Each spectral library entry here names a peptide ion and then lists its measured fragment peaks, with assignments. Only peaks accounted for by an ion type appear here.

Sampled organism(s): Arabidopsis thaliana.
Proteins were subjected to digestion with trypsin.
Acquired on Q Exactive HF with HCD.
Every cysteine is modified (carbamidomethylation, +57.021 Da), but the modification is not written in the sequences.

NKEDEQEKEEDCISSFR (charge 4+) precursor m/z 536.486
101.071 2 imm(Q)
102.055 5 imm(E)
120.081 6 imm(F)
133.043 10 imm(C(cam))
175.119 10 y1
226.118 5 b2-NH3
243.142 6 b2
248.628 3 y4²⁺
305.161 5 y2-NH3
322.186 6 y2
409.219 18 y3
479.227 3 y4-NH3
487.214 3 b4
496.251 100 y4
609.334 7 y5
616.258 2 b5
687.789 10 b11²⁺
744.322 2 b6
767.801 4 b12²⁺
873.355 3 b7
884.404 3 y7
Chance of being right: 98%

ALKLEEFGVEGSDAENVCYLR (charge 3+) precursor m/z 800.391
102.055 11 imm(E)
120.081 30 imm(F)
136.076 12 imm(Y)
157.134 8 a2
175.119 37 y1
187.072 7 int(EG)
229.118 6 int(VE)
288.202 22 y2
372.174 6 int(LEE)
451.267 43 y3
555.350 19 b5
611.299 100 y4
684.392 7 b6
710.364 31 y5
824.409 66 y6
831.464 12 b7
888.478 34 b8
953.448 54 y7
987.536 21 b9
1024.488 29 y8
1116.584 7 b10
1139.509 25 y9
1226.525 8 y10
1283.557 32 y11
1375.666 6 b13
Chance of being right: 99%

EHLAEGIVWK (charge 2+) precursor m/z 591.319
102.055 6 a1
110.072 60 imm(H)
129.103 47 y1-H2O
130.087 28 y1-NH3
147.113 40 y1
159.078 11 int(EG-CO)
159.092 36 imm(W)
171.114 6 int(GI)
187.071 8 int(EG)
239.114 6 a2
249.098 93 b2-H2O
251.151 6 int(HL)
267.109 100 b2
315.181 7 y2-H2O
333.192 56 y2
362.184 28 b3-H2O
371.192 5 int(LAEG)
380.193 42 b3
432.262 11 y3
526.800 10 y9²⁺
582.317 10 prec-H2O²⁺
602.368 11 y5
619.290 6 b6-H2O
731.411 20 y6
802.450 49 y7
915.530 39 y8
Chance of being right: 99%